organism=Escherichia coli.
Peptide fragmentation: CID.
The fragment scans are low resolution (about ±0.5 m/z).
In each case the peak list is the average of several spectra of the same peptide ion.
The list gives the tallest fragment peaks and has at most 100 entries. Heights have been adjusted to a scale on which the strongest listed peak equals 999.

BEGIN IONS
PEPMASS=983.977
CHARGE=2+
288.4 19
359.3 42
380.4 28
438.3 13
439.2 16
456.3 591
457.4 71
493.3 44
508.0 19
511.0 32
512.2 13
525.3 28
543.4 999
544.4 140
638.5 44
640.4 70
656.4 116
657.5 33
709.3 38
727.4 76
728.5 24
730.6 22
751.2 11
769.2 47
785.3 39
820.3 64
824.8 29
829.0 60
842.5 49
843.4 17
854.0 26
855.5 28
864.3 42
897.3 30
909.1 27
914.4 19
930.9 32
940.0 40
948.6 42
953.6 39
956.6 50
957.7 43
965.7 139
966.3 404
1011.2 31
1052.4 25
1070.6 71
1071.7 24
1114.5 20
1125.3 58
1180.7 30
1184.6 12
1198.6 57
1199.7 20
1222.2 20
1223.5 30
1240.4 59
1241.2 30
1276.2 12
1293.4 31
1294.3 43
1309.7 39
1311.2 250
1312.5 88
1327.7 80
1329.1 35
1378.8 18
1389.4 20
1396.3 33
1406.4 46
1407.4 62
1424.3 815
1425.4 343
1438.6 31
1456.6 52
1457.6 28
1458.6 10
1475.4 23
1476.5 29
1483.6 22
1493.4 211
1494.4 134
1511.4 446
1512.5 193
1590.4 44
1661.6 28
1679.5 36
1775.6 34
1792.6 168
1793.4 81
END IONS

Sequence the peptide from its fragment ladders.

In neutral form, the 2+ precursor at m/z 983.977 has a mass of 1965.939 Da.

Take water plus a proton (19.018) as the start and read the y series from the C-terminus:
y ion 359.3: +340.3 = a gap (residues unknown)
y ion 456.3: +97.0 = P
y ion 543.4: +87.1 = S
y ion 656.4: +113.0 = L/I
y ion 727.4: +71.0 = A
y ion 842.5: +115.1 = D
y ion 956.6: +114.1 = N
y ion 1070.6: +114.0 = N
y ion 1198.6: +128.0 = K/Q
y ion 1327.7: +129.1 = E
y ion 1456.6: +128.9 = E
From: last y ion; to: whole peptide (MH+); difference: 510.3 = a gap (residues unknown)

b ladder, read from the N-terminal end, beginning with a proton (1.007):
b ion 640.4: +639.4 = a gap (residues unknown)
b ion 769.2: +128.8 = E
b ion 897.3: +128.1 = K/Q
b ion 1125.3: +228.0 = a gap consistent with D + L/I, or E + V, or M + P, or N + N
b ion 1240.4: +115.1 = D
b ion 1311.2: +70.8 = A
b ion 1424.3: +113.1 = L/I
b ion 1511.4: +87.1 = S
b ion 1792.6: +281.2 = a gap (residues unknown)
Delta mass, final b ion to full peptide (MH+ minus water): 156.3 = R

Given the precursor mass, the b ion at 1792.6 and the y ion at 359.3 break bonds that are 183.9 apart: a gap consistent with A + L/I, or P + S

Together the steps give [510.3 Da]EE(K/Q)NNDALSP[183.9 Da]R, with each open stretch written as its mass. L stands for leucine or isoleucine, which have the same mass.

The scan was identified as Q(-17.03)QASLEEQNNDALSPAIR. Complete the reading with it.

510.3 Da is Q(-17.03)QASL, whose residues add up to 510.244.
183.9 Da is AI, whose residues add up to 184.121.
The whole peptide comes to 1965.939 Da, against 1965.939 measured.

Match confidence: 99%
Fragment assignments: 359.3 -> y3+; 438.3 -> y4-H2O+; 456.3 -> y4+; 457.4 -> y4+ iso1; 493.3 -> b5-H2O+; 525.3 -> y5-H2O+; 543.4 -> y5+; 544.4 -> y5+ iso1; 638.5 -> y6-H2O+; 640.4 -> b6+; 656.4 -> y6+; 657.5 -> y6+ iso1; 727.4 -> y7+; 728.5 -> y7+ iso1; 769.2 -> b7+; 829.0 -> y15++; 842.5 -> y8+; 843.4 -> y8+ iso1; 897.3 -> b8+; 956.6 -> y9+; 1052.4 -> y10-H2O+; 1070.6 -> y10+; 1071.7 -> y10+ iso1; 1125.3 -> b10+; 1180.7 -> y11-H2O+; 1198.6 -> y11+; 1199.7 -> y11+ iso1; 1223.5 -> b11-NH3+; 1240.4 -> b11+; 1293.4 -> b12-H2O+; 1309.7 -> y12-H2O+; 1311.2 -> b12+; 1327.7 -> y12+; 1424.3 -> b13+; 1425.4 -> b13+ iso1; 1438.6 -> y13-H2O+; 1456.6 -> y13+; 1457.6 -> y13+ iso1; 1483.6 -> a14+; 1493.4 -> b14-H2O+; 1494.4 -> b14-H2O+ iso1; 1511.4 -> b14+; 1512.5 -> b14+ iso1; 1661.6 -> b16-H2O+; 1792.6 -> b17+; 1793.4 -> b17+ iso1